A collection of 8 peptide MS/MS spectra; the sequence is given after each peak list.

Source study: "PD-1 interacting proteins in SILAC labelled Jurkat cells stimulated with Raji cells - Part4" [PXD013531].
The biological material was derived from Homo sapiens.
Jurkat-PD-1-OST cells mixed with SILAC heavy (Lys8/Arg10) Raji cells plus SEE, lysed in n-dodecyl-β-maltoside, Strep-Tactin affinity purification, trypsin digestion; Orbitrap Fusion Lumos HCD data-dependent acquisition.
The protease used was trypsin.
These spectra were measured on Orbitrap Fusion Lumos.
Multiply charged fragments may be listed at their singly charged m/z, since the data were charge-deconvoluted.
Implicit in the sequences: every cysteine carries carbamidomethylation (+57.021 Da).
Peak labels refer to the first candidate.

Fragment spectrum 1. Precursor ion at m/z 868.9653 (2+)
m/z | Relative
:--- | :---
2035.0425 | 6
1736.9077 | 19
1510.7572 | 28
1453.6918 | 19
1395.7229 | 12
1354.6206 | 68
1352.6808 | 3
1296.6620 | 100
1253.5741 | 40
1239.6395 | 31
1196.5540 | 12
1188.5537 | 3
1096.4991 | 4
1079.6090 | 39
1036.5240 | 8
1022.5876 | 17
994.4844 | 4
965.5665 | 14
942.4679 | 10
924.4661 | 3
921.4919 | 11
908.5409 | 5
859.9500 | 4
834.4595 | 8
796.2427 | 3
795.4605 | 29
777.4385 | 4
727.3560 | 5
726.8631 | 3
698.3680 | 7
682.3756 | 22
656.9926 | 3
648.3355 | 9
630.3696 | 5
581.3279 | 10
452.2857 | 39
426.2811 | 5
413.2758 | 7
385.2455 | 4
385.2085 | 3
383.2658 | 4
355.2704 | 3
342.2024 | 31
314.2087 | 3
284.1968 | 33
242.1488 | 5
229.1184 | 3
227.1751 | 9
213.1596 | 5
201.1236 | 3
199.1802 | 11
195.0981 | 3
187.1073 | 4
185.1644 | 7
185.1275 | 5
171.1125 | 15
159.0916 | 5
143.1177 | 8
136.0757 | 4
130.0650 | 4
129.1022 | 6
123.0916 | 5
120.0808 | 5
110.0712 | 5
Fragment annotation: 185.13 [y1 +R[Label:13C(6)15N(4)]], 242.15 [y2 +G], 452.29 [y4 +PL], 581.33 [y5 +E], 682.38 [y6 +T], 795.46 [y7 +L], 908.54 [y8 +L], 965.57 [y9 +G], 1022.59 [y10 +G], 1079.61 [y11 +G], 1239.64 [y12 +C], 1296.66 [y13 +G], 1395.72 [y14 +V], 698.37 [y14²⁺], 1510.76 [y15 +D], 227.18 [b2 +IL], 342.20 [b3 +D], 942.47 [b10], 924.47 [b10-H2O], 199.18 [a2], 314.21 [a3], 143.12 [int GL-CO], 171.11 [int GL], 201.12 [int LD-CO], 229.12 [int LD], 284.20 [int GLL], 385.21 [int LDVG], 385.25 [int GLLT]
Putative peptide: ILDVGCGGGLLTEPLGR[Label:13C(6)15N(4)] (prob. 99%)
Calculated monoisotopic mass: 1735.9166 Da
Intensity explained: 61%
Bond coverage: 14 of 16
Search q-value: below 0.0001
From protein: Ubiquinone biosynthesis O-methyltransferase, mitochondrial (COQ3, Q9NZJ6)
Order not shown by the fragments: P14-L15

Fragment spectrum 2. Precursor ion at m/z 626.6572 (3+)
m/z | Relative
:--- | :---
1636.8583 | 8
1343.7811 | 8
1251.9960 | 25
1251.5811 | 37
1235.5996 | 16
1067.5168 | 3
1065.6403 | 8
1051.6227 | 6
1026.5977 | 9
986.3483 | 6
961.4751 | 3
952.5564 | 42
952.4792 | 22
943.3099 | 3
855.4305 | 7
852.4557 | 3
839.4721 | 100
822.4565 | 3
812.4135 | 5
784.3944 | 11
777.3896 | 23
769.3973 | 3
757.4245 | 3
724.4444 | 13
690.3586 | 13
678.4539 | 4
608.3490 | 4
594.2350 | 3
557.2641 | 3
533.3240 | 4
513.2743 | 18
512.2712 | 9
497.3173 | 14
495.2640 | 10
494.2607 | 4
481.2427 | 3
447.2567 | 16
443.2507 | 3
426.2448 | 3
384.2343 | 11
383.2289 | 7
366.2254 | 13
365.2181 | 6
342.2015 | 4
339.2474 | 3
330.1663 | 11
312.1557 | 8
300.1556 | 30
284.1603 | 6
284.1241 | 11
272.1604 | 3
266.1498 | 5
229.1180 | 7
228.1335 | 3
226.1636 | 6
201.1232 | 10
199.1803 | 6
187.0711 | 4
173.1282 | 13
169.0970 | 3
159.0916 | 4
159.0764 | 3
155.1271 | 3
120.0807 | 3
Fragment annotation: 155.13 [y1 +K[Label:13C(6)15N(2)]], 226.16 [y2 +A], 557.26 [y5 +DSE], 784.39 [y7 +NL], 855.43 [y8 +A], 952.48 [y9 +P], 1067.52 [y10 +D], 1235.60 [y12 +PA], 201.12 [b2 +TV], 330.17 [b3 +E], 443.25 [b4 +L], 312.16 [b3-H2O], 512.27 [b5-H2O], 173.13 [a2]
Putative peptide: TVELSIPADPANLDSEAK[Label:13C(6)15N(2)] (prob. 99%)
Calculated monoisotopic mass: 1876.9509 Da
Intensity explained: 19%
Bond coverage: 11 of 17
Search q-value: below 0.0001
From protein: Acetyl-CoA carboxylase 1 (ACACA, Q13085)
Order not shown by the fragments: T1-V2, S5-I6, P7-A8, N12-L13, D14-E16

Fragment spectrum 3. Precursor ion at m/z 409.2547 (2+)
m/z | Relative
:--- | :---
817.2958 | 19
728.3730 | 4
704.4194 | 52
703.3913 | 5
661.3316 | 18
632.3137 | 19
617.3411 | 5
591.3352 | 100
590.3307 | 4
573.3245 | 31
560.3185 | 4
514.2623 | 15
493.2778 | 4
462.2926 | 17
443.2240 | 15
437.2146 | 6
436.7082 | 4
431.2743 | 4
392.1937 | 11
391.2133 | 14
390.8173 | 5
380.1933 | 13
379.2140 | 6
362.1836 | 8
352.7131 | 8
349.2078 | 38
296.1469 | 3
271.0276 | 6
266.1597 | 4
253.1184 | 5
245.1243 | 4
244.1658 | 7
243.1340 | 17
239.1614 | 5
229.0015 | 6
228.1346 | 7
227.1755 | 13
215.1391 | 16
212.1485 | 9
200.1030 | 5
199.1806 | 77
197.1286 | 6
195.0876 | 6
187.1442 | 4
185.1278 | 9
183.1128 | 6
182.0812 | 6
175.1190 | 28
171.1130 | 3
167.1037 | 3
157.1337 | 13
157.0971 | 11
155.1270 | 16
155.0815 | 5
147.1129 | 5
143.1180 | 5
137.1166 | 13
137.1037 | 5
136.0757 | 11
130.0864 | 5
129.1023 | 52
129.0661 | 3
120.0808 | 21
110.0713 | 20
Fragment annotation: 155.13 [y1 +K[Label:13C(6)15N(2)]], 212.15 [y2 +G], 349.21 [y3 +H], 462.29 [y4 +I], 591.34 [y5 +E], 704.42 [y6 +I], 352.71 [y6²⁺], 227.18 [b2 +LI], 137.12 [y1-H2O], 573.32 [y5-H2O], 199.18 [a2], 195.09 [int HG], 215.14 [int IE-CO], 243.13 [int IE], 362.18 [int EIH-H2O], 380.19 [int EIH], 437.21 [int EIHG], 493.28 [int IEIH], 110.07 [imm(H)]
Putative peptide: LIEIHGK[Label:13C(6)15N(2)] (prob. 99%)
Calculated monoisotopic mass: 816.4949 Da
Intensity explained: 53%
Bond coverage: 6 of 6
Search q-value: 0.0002
Order not shown by the fragments: none

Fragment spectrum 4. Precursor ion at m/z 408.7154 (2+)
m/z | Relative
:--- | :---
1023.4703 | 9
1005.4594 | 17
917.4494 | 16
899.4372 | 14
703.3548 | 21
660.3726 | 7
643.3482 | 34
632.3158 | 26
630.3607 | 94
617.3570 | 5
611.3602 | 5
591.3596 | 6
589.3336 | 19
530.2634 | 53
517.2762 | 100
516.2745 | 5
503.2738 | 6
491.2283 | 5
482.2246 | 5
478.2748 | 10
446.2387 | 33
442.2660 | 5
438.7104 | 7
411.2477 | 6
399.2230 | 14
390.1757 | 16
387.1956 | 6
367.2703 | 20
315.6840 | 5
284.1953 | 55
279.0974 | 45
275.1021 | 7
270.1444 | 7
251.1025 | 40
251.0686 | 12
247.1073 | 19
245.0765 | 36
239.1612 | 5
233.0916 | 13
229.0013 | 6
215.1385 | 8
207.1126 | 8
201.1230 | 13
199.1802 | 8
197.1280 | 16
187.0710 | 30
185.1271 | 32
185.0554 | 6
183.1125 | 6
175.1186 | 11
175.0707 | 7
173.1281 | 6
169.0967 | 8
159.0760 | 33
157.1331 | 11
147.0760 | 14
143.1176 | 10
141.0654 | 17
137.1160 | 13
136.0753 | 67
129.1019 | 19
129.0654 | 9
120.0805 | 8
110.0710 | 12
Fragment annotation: 185.13 [y1 +R[Label:13C(6)15N(4)]], 446.24 [y3 +NF], 517.28 [y4 +A], 630.36 [y5 +L], 315.68 [y5²⁺], 187.07 [b2 +GE], 159.08 [a2], 120.08 [imm(F)]
Putative peptide: GELANFR[Label:13C(6)15N(4)] (prob. 95%)
Calculated monoisotopic mass: 815.4165 Da
Intensity explained: 28%
Bond coverage: 4 of 6
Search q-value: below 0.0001
Order not shown by the fragments: G1-E2, N5-F6

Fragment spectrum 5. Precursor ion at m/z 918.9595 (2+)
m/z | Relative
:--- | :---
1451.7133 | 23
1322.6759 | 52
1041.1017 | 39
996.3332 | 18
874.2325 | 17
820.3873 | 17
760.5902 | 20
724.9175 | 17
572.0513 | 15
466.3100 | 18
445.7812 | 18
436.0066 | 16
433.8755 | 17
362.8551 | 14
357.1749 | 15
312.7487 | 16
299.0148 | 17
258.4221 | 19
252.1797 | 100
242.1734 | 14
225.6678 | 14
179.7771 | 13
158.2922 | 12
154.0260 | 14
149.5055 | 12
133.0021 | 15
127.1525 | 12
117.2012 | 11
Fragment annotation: 252.18 [y2 +PK[Label:13C(6)15N(2)]], 466.31 [y4 +TI], 1322.68 [y11], 1451.71 [y12 +E], 357.17 [int NLE]
Putative peptide: ASNLENSTYDLYTIPK[Label:13C(6)15N(2)] (prob. 90%)
Calculated monoisotopic mass: 1835.9033 Da
Intensity explained: 35%
Bond coverage: 4 of 15
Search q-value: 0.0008
From protein: Coatomer subunit alpha (COPA, P53621)
Order not shown by the fragments: A1-L4, N6-Y12, T13-I14, P15-K16

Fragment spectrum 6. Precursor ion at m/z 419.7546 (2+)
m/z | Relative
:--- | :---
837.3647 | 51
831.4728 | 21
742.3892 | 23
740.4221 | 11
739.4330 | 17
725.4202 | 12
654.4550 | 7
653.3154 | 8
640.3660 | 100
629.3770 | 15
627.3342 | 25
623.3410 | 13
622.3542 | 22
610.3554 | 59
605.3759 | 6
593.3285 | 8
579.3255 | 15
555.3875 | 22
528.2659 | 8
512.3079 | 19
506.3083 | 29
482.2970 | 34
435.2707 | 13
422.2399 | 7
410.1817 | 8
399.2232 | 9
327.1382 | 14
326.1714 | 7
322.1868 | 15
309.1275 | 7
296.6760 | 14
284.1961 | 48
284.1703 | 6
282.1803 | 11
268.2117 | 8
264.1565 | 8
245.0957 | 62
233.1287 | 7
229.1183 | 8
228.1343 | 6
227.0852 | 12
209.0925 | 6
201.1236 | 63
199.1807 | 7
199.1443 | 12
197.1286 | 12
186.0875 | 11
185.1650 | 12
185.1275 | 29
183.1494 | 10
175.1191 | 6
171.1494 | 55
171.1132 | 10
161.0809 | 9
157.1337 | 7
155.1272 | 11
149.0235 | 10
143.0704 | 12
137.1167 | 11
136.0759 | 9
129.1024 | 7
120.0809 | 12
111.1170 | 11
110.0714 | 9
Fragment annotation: 185.13 [y1 +R[Label:13C(6)15N(4)]], 284.20 [y2 +V], 399.22 [y3 +D], 512.31 [y4 +L], 640.37 [y5 +Q], 739.43 [y6 +V], 199.14 [b2 +VV], 622.35 [y5-H2O], 623.34 [y5-NH3], 171.15 [a2]
Putative peptide: VVQLDVR[Label:13C(6)15N(4)] (prob. 99%)
Calculated monoisotopic mass: 837.4948 Da
Intensity explained: 28%
Bond coverage: 6 of 6
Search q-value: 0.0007
From protein: Apoptosis-inducing factor 1, mitochondrial (AIFM1, O95831)
Order not shown by the fragments: none

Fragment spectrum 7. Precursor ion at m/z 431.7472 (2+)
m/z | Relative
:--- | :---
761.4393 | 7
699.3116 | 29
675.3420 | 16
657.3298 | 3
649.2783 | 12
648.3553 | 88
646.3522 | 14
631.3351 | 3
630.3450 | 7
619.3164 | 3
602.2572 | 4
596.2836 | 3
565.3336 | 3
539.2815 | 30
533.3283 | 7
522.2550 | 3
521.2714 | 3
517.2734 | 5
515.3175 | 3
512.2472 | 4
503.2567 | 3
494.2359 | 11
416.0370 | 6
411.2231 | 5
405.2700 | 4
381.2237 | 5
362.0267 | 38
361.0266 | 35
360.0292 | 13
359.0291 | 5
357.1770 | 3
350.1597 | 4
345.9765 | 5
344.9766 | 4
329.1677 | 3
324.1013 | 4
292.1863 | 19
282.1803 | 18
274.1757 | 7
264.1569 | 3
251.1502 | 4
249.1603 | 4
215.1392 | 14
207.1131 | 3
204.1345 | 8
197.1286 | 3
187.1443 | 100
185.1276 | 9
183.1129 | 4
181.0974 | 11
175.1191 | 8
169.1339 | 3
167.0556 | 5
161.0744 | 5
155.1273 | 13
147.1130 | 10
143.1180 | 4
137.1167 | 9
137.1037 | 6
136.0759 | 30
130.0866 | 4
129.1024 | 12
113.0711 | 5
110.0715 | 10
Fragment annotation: 155.13 [y1 +K[Label:13C(6)15N(2)]], 292.19 [y2 +H], 405.27 [y3 +I], 533.33 [y4 +Q], 648.36 [y5 +D], 761.44 [y6 +I], 381.22 [y6²⁺], 215.14 [b2 +TI], 137.12 [y1-H2O], 274.18 [y2-H2O], 515.32 [y4-H2O], 630.35 [y5-H2O], 631.34 [y5-NH3], 197.13 [b2-H2O], 187.14 [a2], 357.18 [int IDQ], 494.24 [int DQIH], 110.07 [imm(H)]
Putative peptide: TIDQIHK[Label:13C(6)15N(2)] (prob. 99%)
Calculated monoisotopic mass: 861.4800 Da
Intensity explained: 43%
Bond coverage: 6 of 6
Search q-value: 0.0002
From protein: Eukaryotic translation initiation factor 4 gamma 1 (EIF4G1, Q04637)
Order not shown by the fragments: none

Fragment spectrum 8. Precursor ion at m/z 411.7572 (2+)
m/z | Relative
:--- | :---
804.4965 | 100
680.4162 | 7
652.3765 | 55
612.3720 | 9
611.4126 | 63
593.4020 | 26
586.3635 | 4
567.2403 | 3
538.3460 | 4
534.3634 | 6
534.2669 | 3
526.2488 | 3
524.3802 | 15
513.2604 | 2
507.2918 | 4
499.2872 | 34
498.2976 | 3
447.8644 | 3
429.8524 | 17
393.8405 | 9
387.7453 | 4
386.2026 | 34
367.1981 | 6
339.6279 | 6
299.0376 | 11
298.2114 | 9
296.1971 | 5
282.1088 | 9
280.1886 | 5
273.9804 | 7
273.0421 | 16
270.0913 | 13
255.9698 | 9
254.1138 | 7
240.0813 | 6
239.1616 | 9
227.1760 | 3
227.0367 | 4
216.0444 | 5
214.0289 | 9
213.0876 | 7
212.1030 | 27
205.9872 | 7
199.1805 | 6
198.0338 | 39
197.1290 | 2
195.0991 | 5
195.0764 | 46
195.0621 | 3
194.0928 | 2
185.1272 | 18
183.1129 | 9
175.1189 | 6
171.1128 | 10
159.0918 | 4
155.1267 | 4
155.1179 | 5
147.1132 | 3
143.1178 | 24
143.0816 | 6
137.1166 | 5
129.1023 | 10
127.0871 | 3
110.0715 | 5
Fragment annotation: 185.13 [y1 +R[Label:13C(6)15N(4)]], 298.21 [y2 +I], 611.41 [y5 +ITV], 212.10 [b2 +NP], 593.40 [y5-H2O], 194.09 [b2-H2O], 195.08 [b2-NH3], 507.29 [b5-H2O]
Putative peptide: NPITVIR[Label:13C(6)15N(4)] (prob. 85%); anything else (prob. 15%)
Calculated monoisotopic mass: 821.4999 Da
Intensity explained: 24%
Bond coverage: 3 of 6
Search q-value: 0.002
From protein: Lysine-specific demethylase 6B (KDM6B, O15054)
Order not shown by the fragments: N1-P2, I3-V5